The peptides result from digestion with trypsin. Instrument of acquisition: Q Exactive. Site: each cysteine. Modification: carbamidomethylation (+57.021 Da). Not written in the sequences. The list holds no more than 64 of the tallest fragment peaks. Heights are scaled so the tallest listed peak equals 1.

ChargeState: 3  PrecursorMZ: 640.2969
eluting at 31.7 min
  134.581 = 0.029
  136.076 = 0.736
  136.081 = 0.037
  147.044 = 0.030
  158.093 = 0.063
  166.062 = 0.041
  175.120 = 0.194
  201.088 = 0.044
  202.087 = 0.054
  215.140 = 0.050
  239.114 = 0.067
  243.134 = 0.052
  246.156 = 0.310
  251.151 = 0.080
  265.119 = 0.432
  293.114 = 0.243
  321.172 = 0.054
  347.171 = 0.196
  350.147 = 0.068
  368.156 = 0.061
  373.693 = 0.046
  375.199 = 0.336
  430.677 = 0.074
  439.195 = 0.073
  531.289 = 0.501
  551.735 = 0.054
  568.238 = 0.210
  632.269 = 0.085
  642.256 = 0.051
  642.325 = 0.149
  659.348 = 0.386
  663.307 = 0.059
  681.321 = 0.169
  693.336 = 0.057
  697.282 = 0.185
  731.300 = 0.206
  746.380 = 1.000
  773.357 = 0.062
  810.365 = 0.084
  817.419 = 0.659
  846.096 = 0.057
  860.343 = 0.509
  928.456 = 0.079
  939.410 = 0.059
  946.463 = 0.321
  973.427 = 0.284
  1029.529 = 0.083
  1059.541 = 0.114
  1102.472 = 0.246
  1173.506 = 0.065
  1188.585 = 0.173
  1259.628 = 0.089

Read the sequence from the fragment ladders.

The precursor's neutral mass is 1917.869 Da, given m/z 640.2969 and charge 3+.

y series read C-terminus first; origin at water plus a proton (19.018):
y1 175.120: +156.102 = R
y2 246.156: +71.036 = A
y3 375.199: +129.043 = E
y 531.289: +156.090 = perhaps R, or G + V (order unknown)
y 659.348: +128.059 = Q
y 746.380: +87.032 = S
y 817.419: +71.039 = A
y 946.463: +129.044 = E
y 1059.541: +113.078 = L/I
y 1188.585: +129.044 = E
y 1259.628: +71.043 = A
The gap from the last y ion to the whole peptide (MH+) is 659.25, which corresponds to a stretch of undetermined residues

We read the b series from the N-terminus, starting from a proton (1.007):
b2 293.114: +292.107 = perhaps E + Y (order unknown)
b 731.300: +438.186 = a stretch of undetermined residues
b 860.343: +129.043 = E
b 973.427: +113.084 = L/I
b 1102.472: +129.045 = E
b 1173.506: +71.034 = A

Across the two ladders, b 293.114 to the complement of y 1259.628: 367.14 = a stretch of undetermined residues

Sequence with mass gaps: [292.107 Da][367.14 Da]AELEASQ[156.090 Da]EAR. Read L as L or I.

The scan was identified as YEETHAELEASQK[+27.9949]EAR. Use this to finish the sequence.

- YE: calculated 292.106, observed 292.107
- ETH: calculated 367.149, observed 367.14
- K[+27.9949]: calculated 156.090, observed 156.090
Total: 1917.870 Da calculated, 1917.869 Da from the precursor.

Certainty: 90%
What each peak is: 175.120 [y1 +R]; 246.156 [y2 +A]; 375.199 [y3 +E]; 531.289 [y4 +K[+27.9949]]; 659.348 [y5 +Q]; 746.380 [y6 +S]; 373.693 [y6^2+]; 817.419 [y7 +A]; 946.463 [y8 +E]; 1059.541 [y9 +L]; 1188.585 [y10 +E]; 1259.628 [y11 +A]; 293.114 [b2 +YE]; 731.300 [b6]; 860.343 [b7 +E]; 430.677 [b7^2+]; 973.427 [b8 +L]; 1102.472 [b9 +E]; 551.735 [b9^2+]; 1173.506 [b10 +A]; 158.093 [y1-NH3]; 642.325 [y5-NH3]; 321.172 [y5-H2O^2+]; 928.456 [y8-H2O]; 642.256 [b5-H2O]; 265.119 [a2]; 201.088 [int AE]; 215.140 [int EL-CO]; 239.114 [int TH]; 243.134 [int EL]; 350.147 [int ETH-H2O]; 368.156 [int ETH]; 439.195 [int ETHA]; 136.076 [imm Y]